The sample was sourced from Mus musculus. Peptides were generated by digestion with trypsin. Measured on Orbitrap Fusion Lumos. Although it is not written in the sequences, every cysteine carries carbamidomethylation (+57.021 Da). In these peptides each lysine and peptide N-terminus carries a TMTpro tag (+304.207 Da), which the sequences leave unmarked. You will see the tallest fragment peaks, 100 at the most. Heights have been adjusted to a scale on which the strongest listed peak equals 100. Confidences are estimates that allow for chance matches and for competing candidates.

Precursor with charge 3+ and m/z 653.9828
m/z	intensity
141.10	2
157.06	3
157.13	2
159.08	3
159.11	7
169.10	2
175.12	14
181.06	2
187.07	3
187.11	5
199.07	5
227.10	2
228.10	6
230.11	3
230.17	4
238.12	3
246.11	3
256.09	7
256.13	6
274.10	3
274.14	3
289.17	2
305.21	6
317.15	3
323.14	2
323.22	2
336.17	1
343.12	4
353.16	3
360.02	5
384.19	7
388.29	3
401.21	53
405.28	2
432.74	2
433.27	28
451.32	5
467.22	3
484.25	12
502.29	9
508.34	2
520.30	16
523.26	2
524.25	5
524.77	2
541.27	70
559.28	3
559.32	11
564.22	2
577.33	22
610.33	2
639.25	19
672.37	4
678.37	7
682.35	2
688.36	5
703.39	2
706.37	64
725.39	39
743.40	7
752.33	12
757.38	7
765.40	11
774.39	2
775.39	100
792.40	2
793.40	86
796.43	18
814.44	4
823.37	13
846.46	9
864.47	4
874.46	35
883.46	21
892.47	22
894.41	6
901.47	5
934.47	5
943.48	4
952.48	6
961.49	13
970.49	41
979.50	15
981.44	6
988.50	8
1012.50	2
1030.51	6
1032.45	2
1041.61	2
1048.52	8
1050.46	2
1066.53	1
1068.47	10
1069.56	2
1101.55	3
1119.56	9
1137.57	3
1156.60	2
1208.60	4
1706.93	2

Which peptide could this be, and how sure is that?
QSGESVSSAALGT[Phospho]PER (confidence 0.99)

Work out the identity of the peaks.
internal SA: 159.08
internal SV-CO: 159.11
internal SV-H2O: 169.10
y1: 175.12
internal GE: 187.07
internal SV: 187.11
internal PE: 227.10
internal SSA-H2O: 228.10
internal SAA: 230.11
internal SSA: 246.11
internal SGE-H2O: 256.09
internal SVS-H2O: 256.13
internal SGE: 274.10
internal SVS: 274.14
cleaved tag: 305.21
internal SSAA: 317.15
y3-NH3: 384.19
y3: 401.21
a1: 405.28
b1: 433.27
y4-H3PO4: 484.25
b2-H2O: 502.29
b2: 520.30
y5-H3PO4: 541.27
b3-H2O: 559.32
y4-H2O: 564.22
b3: 577.33
y5: 639.25
a4: 678.37
b4-H2O: 688.36
b4: 706.37
y7-H3PO4: 725.39
y6: 752.33
a5: 765.40
b5-H2O: 775.39
b5: 793.40
y8-H3PO4: 796.43
y7: 823.37
a6: 864.47
b6-H2O: 874.46
y9-H3PO4: 883.46
b6: 892.47
y8: 894.41
b7-H2O: 961.49
y10-H3PO4: 970.49
b7: 979.50
y9: 981.44
b8-H2O: 1048.52
y10-H2O: 1050.46
b8: 1066.53
y10: 1068.47
y11-H3PO4: 1069.56
b9-H2O: 1119.56
b9: 1137.57
y12-H3PO4: 1156.60
b10: 1208.60

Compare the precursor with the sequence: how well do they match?
The error is -0.3 ppm relative to the theoretical m/z of 653.9830.

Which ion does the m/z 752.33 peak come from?
You are looking at y6 at m/z 752.33, which corresponds to the last 6 residues (LGTPER), charge 1+.

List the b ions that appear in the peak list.
b1, b2, b3, b4, b5, b6, b7, b8, b9 and b10.

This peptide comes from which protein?
Transcription factor SOX-5 (Sox5, P35710), residues 119 to 134.